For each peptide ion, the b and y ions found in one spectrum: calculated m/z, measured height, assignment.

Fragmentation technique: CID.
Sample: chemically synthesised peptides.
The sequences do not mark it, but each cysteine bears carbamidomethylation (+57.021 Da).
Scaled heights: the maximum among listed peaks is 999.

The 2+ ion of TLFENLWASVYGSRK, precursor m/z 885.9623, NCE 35
pk 303.214 14 y2; pk 362.207 28 b3; pk 390.246 32 y3; pk 447.267 147 y4; pk 491.250 27 b4;
pk 527.277 12 y9++; pk 583.819 13 y10++; pk 605.293 34 b5; pk 610.331 375 y5; pk 640.841 124 y11++;
pk 705.362 135 y12++; pk 709.399 145 y6; pk 718.377 161 b6; pk 778.896 564 y13++; pk 796.431 607 y7;
pk 812.910 31 b14++; pk 835.438 50 y14++; pk 867.468 828 y8; pk 904.456 42 b7; pk 975.493 78 b8;
pk 1053.548 999 y9; pk 1062.526 23 b9; pk 1161.594 21 b10; pk 1166.632 236 y10; pk 1280.675 263 y11;
pk 1324.657 20 b11; pk 1381.679 6 b12; pk 1409.717 125 y12; pk 1468.711 6 b13; pk 1556.786 89 y13;
pk 1624.812 44 b14; pk 1669.870 1 y14

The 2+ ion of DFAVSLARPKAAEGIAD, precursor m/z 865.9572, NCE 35
pk 263.103 116 b2; pk 318.166 12 y3; pk 334.140 389 b3; pk 375.187 35 y4; pk 387.703 31 y8++;
pk 430.735 30 b8++; pk 433.208 126 b4; pk 504.230 76 y5; pk 514.280 18 y10++; pk 520.240 76 b5;
pk 543.309 9 b10++; pk 575.267 50 y6; pk 578.827 17 b11++; pk 606.341 55 y12++; pk 614.346 37 b12++;
pk 633.324 222 b6; pk 646.304 51 y7; pk 649.857 238 y13++; pk 678.867 155 b13++; pk 699.391 193 y14++;
pk 704.361 205 b7; pk 707.378 67 b14++; pk 734.910 226 y15++; pk 763.920 256 b15++; pk 774.399 123 y8;
pk 799.438 193 b16++; pk 808.444 999 y16++; pk 860.462 306 b8; pk 871.452 13 y9; pk 957.515 26 b9;
pk 1027.553 214 y10; pk 1085.610 211 b10; pk 1098.590 305 y11; pk 1156.647 243 b11; pk 1211.674 117 y12;
pk 1227.684 151 b12; pk 1298.706 294 y13; pk 1356.727 104 b13; pk 1397.775 50 y14; pk 1413.749 32 b14;
pk 1468.812 4 y15; pk 1526.833 14 b15; pk 1615.880 6 y16

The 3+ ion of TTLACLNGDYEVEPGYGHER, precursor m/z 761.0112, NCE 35
pk 304.162 15 y2; pk 316.187 33 b3; pk 331.156 8 y5++; pk 387.224 48 b4; pk 408.193 235 y7++;
pk 441.220 20 y3; pk 472.715 27 y8++; pk 498.242 67 y4; pk 522.249 34 y9++; pk 547.254 215 b5;
pk 586.770 25 y10++; pk 660.339 94 b6; pk 661.305 88 y5; pk 668.302 114 y11++; pk 718.327 165 y6;
pk 725.815 149 y12++; pk 754.326 15 y13++; pk 774.381 29 b7; pk 811.348 537 y14++; pk 815.379 399 y7;
pk 867.890 487 y15++; pk 944.422 135 y8; pk 946.430 76 b9; pk 947.905 963 y16++; pk 983.423 999 y17++;
pk 989.436 19 b18++; pk 1039.965 674 y18++; pk 1043.490 37 y9; pk 1053.957 17 b19++; pk 1090.489 25 y19++;
pk 1109.493 12 b10; pk 1172.533 8 y10; pk 1238.536 67 b11; pk 1335.596 8 y11; pk 1337.604 29 b12;
pk 1450.623 9 y12; pk 1466.647 25 b13

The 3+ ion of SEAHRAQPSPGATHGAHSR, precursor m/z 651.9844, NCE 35
pk 217.082 21 b2; pk 332.667 120 y6++; pk 383.191 125 y7++; pk 390.691 131 b7++; pk 399.210 166 y3;
pk 418.710 52 y8++; pk 439.217 42 b8++; pk 470.247 245 y4; pk 482.733 252 b9++; pk 495.747 903 y10++;
pk 527.268 373 y5; pk 539.263 112 y11++; pk 559.771 265 b11++; pk 581.279 340 b5; pk 587.789 580 y12++;
pk 595.289 490 b12++; pk 645.813 999 b13++; pk 651.819 108 y13++; pk 652.316 108 b6; pk 664.327 312 y6;
pk 687.337 50 y14++; pk 765.375 501 y7; pk 765.388 501 y15++; pk 780.375 817 b7; pk 833.917 123 y16++;
pk 836.412 106 y8; pk 846.901 289 b17++; pk 869.436 202 y17++; pk 877.427 21 b8; pk 890.417 36 b18++;
pk 893.434 236 y9; pk 964.460 439 b9; pk 990.486 495 y10; pk 1174.571 38 y12; pk 1189.571 43 b12;
pk 1427.677 81 b14

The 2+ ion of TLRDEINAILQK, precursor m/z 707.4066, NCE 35
pk 215.139 4 b2; pk 275.171 80 y2; pk 371.240 48 b3; pk 388.255 286 y3; pk 400.255 10 y7++;
pk 421.722 14 b7++; pk 457.241 112 b8++; pk 464.777 2 y8++; pk 486.267 89 b4; pk 501.340 93 y4;
pk 513.783 77 b9++; pk 522.290 7 y9++; pk 570.325 17 b10++; pk 572.377 80 y5; pk 600.341 69 y10++;
pk 615.310 145 b5; pk 634.354 16 b11++; pk 656.883 28 y11++; pk 686.420 92 y6; pk 728.394 104 b6;
pk 799.504 92 y7; pk 842.437 129 b7; pk 913.474 453 b8; pk 928.546 71 y8; pk 1026.558 999 b9;
pk 1043.573 71 y9; pk 1139.642 814 b10; pk 1199.674 9 y10; pk 1267.700 317 b11

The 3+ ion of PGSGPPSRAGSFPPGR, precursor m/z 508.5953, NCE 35
pk 155.081 56 b2; pk 175.119 56 y1; pk 232.140 5 y2; pk 242.114 64 b3; pk 287.161 20 y5++;
pk 299.135 68 b4; pk 329.193 44 y3; pk 330.677 6 y6++; pk 359.188 19 y7++; pk 368.690 30 b8++;
pk 396.188 27 b5; pk 404.209 29 b9++; pk 426.246 177 y4; pk 472.757 85 y9++; pk 476.236 177 b11++;
pk 493.241 137 b6; pk 516.273 59 y10++; pk 549.770 54 b12++; pk 564.799 315 y11++; pk 573.314 89 y5;
pk 580.273 28 b7; pk 598.296 34 b13++; pk 613.325 504 y12++; pk 641.836 285 y13++; pk 675.333 70 b15++;
pk 685.352 808 y14++; pk 713.863 999 y15++; pk 717.368 27 y7; pk 736.374 5 b8; pk 788.405 17 y8;
pk 807.411 18 b9; pk 864.432 13 b10; pk 944.506 6 y9; pk 951.464 9 b11; pk 1098.533 14 b12;
pk 1195.585 4 b13

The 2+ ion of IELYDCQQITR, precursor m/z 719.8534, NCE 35
pk 243.134 206 b2; pk 276.167 177 y2; pk 323.188 1 y5++; pk 356.218 200 b3; pk 389.251 154 y3;
pk 403.203 7 y6++; pk 460.716 34 y7++; pk 517.309 149 y4; pk 519.281 89 b4; pk 542.248 66 y8++;
pk 598.790 999 y9++; pk 634.308 141 b5; pk 645.368 172 y5; pk 663.311 106 y10++; pk 794.339 42 b6;
pk 805.398 298 y6; pk 920.425 763 y7; pk 922.398 105 b7; pk 1050.456 107 b8; pk 1083.489 590 y8;
pk 1163.540 171 b9; pk 1196.573 345 y9; pk 1264.588 75 b10; pk 1325.615 14 y10

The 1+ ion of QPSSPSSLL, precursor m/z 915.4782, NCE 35
pk 313.151 8 b3; pk 332.218 9 y3; pk 400.183 44 b4; pk 419.250 19 y4; pk 497.235 22 b5;
pk 516.303 999 y5; pk 584.267 19 b6; pk 603.335 279 y6; pk 671.299 89 b7; pk 690.367 153 y7;
pk 784.384 670 b8; pk 787.420 110 y8

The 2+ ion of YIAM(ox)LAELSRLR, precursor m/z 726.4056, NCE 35
pk 277.155 205 b2; pk 288.203 137 y2; pk 348.192 138 b3; pk 387.235 20 y6++; pk 422.754 36 y7++;
pk 444.304 92 y3; pk 479.296 187 y8++; pk 495.227 92 b4; pk 531.336 162 y4; pk 552.813 81 y9++;
pk 582.808 44 b10++; pk 588.332 116 y10++; pk 608.311 77 b5; pk 644.420 999 y5; pk 679.348 142 b6;
pk 773.463 170 y6; pk 808.391 181 b7; pk 844.500 240 y7; pk 921.475 48 b8; pk 957.584 103 y8;
pk 1008.507 14 b9; pk 1104.619 22 y9; pk 1164.608 142 b10; pk 1175.656 25 y10; pk 1277.692 338 b11;
pk 1288.741 2 y11

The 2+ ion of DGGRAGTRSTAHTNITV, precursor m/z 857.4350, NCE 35
pk 332.218 1 y3; pk 386.178 7 b4; pk 386.196 7 b8++; pk 446.261 1 y4; pk 457.215 2 b5;
pk 472.246 1 y9++; pk 480.236 1 b10++; pk 514.237 2 b6; pk 547.309 2 y5; pk 550.296 1 y10++;
pk 584.284 6 b12++; pk 615.284 4 b7; pk 629.331 1 y12++; pk 634.808 18 b13++; pk 684.367 14 y6;
pk 691.830 27 b14++; pk 742.900 7 y14++; pk 748.372 23 b15++; pk 755.405 8 y7; pk 771.386 19 b8;
pk 771.411 19 y15++; pk 798.896 40 b16++; pk 799.922 999 y16++; pk 858.418 1 b9; pk 943.484 10 y9;
pk 959.465 1 b10; pk 1030.502 3 b11; pk 1099.585 2 y10; pk 1167.561 1 b12; pk 1200.633 2 y11;
pk 1257.655 8 y12; pk 1268.609 1 b13; pk 1328.692 16 y13; pk 1382.652 1 b14; pk 1495.736 1 b15

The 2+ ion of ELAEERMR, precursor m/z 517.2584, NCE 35
pk 175.119 113 y1; pk 243.134 51 b2; pk 296.155 477 y4++; pk 306.159 121 y2; pk 314.171 21 b3;
pk 360.677 38 y5++; pk 396.195 157 y6++; pk 430.203 5 b7++; pk 443.214 42 b4; pk 452.737 999 y7++;
pk 462.261 217 y3; pk 572.256 31 b5; pk 591.303 131 y4; pk 720.346 33 y5; pk 728.357 61 b6;
pk 791.383 68 y6; pk 859.398 139 b7; pk 904.467 4 y7

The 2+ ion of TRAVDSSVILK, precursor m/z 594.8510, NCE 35
pk 258.156 36 b2; pk 260.197 260 y2; pk 272.148 2 b5++; pk 315.664 1 b6++; pk 329.193 7 b3;
pk 359.180 21 b7++; pk 373.281 125 y3; pk 381.224 1 y7++; pk 408.714 70 b8++; pk 428.262 26 b4;
pk 465.256 56 b9++; pk 466.277 8 y9++; pk 472.349 33 y4; pk 521.798 7 b10++; pk 543.289 761 b5;
pk 544.327 134 y10++; pk 559.381 21 y5; pk 630.321 15 b6; pk 646.413 555 y6; pk 717.353 103 b7;
pk 761.440 54 y7; pk 816.421 762 b8; pk 860.509 24 y8; pk 929.505 999 b9; pk 931.546 117 y9;
pk 1042.589 539 b10

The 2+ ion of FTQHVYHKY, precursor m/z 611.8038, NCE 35
pk 182.081 1 y1; pk 249.123 21 b2; pk 307.158 1 b5++; pk 310.176 133 y2; pk 355.187 1 y5++;
pk 377.182 14 b3; pk 388.690 49 b6++; pk 423.716 10 y6++; pk 447.235 115 y3; pk 457.219 29 b7++;
pk 487.746 35 y7++; pk 514.241 63 b4; pk 521.267 999 b8++; pk 538.270 76 y8++; pk 709.367 71 y5;
pk 776.373 101 b6; pk 846.426 118 y6; pk 913.432 198 b7; pk 974.484 28 y7; pk 1041.526 2 b8;
pk 1075.532 3 y8

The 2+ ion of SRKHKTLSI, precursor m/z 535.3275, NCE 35
pk 219.134 49 y2; pk 244.140 136 b2; pk 281.184 16 y5++; pk 319.198 114 b5++; pk 332.218 27 y3;
pk 369.722 19 b6++; pk 372.235 303 b3; pk 413.761 56 y7++; pk 426.264 917 b7++; pk 433.266 55 y4;
pk 469.780 999 b8++; pk 509.294 142 b4; pk 561.361 148 y5; pk 637.389 342 b5; pk 698.420 170 y6;
pk 738.437 38 b6; pk 826.515 102 y7; pk 851.521 64 b7; pk 938.553 20 b8